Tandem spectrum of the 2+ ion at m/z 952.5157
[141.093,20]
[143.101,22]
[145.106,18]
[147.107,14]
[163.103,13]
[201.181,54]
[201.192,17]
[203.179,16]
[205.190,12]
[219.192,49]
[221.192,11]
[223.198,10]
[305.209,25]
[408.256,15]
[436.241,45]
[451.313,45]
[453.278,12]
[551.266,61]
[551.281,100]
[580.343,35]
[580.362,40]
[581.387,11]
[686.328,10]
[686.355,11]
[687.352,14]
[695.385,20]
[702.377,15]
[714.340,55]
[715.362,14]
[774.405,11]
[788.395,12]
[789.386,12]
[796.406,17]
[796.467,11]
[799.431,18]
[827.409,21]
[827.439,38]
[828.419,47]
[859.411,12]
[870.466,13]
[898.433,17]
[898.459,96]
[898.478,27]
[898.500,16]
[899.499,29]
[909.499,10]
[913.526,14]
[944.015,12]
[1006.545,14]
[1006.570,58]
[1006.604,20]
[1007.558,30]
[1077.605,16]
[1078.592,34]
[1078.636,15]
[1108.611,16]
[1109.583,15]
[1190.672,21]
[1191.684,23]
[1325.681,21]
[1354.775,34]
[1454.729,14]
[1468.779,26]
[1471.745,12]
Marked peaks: 451.31 y1 +K(+304.21) | 580.36 y2 +E | 695.39 y3 +D | 1006.57 y6 +PIT | 1077.61 y7 +A | 1190.67 y8 +L | 1468.78 y10 +DY | 551.28 b2 +(+304.21)-MD | 714.34 b3 +Y | 827.44 b4 +L | 898.46 b5 +A | 1108.61 b7 +PI | 408.26 a1 | 686.36 a3 | 799.43 a4 | 870.47 a5 | 944.02 prec-NH3^2+ | 305.21 whole tag | 1191.68 y8 M+1
Sequence: (+304.21)-MDYLAPITDEK(+304.21)
Confidence: confident
Mods: an iTRAQ 8-plex tag on the N-terminus and an iTRAQ 8-plex tag on K11 | Monoisotopic mass: 1903.0222 Da | Share of listed intensity explained: 41% | Cleavages seen: 9 of 10 | Precursor neutral mass: 1903.017 Da | Order not shown by the fragments: P6-I7

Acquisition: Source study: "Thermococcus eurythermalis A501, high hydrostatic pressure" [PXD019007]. Sampled organism(s): Thermococcus eurythermalis. Experimental condition: strain: A501; material: cells; medium: Thermococcales rich medium; genome: CP008887-CP008888. Cleaved with trypsin. MS instrument: TripleTOF 5600.